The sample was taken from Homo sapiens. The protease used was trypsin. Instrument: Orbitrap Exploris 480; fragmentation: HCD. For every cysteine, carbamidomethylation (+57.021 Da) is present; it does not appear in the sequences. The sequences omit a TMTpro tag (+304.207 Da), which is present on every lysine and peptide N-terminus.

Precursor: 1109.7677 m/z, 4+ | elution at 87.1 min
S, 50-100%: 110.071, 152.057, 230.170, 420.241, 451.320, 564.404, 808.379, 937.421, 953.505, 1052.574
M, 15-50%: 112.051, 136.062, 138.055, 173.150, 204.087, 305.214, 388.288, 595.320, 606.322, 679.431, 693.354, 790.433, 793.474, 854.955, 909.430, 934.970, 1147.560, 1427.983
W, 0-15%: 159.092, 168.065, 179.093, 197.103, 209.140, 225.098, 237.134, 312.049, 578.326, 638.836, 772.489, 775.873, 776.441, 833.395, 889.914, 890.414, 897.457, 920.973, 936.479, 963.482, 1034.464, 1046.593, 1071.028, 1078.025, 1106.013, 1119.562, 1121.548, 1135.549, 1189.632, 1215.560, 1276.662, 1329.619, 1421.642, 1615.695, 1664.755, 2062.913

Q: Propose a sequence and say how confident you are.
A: DWSDEPIKECGTNECLDNNGGCSHVCNDLK (99%)

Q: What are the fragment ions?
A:
mz,ion
953.51,y5
451.32,y1
808.38,b4
420.24,b1
564.40,y2
110.07,imm H
937.42,b5
1052.57,y6
305.21,cleaved tag
790.43,b8++
793.47,y4
854.96,b9++
1147.56,b7
679.43,y3
693.35,b3
595.32,y7++
934.97,b10++
606.32,b2
909.43,a5
890.41,y13++ 13C
1189.63,y7
225.10,int. SH
936.48,y5-NH3
197.10,int. SH-CO
1071.03,b13++
775.87,y11++
963.48,b11++
889.91,y13++
578.33,a2
1276.66,y8
209.14,int. HV-CO
237.13,int. HV
1215.56,b15++
776.44,y4-NH3
772.49,int. EPIK
1135.55,b14++
1119.56,a7
1615.70,b23-NH3++
638.84,y8++
1329.62,b17++
159.09,imm W

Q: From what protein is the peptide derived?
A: Low-density lipoprotein receptor (LDLR, P01130), residues 304 to 333.

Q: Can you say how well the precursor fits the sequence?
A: Error in ppm: +0.5 (calculated m/z 1109.7672).

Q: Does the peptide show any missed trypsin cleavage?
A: Total missed: 1 (after K8).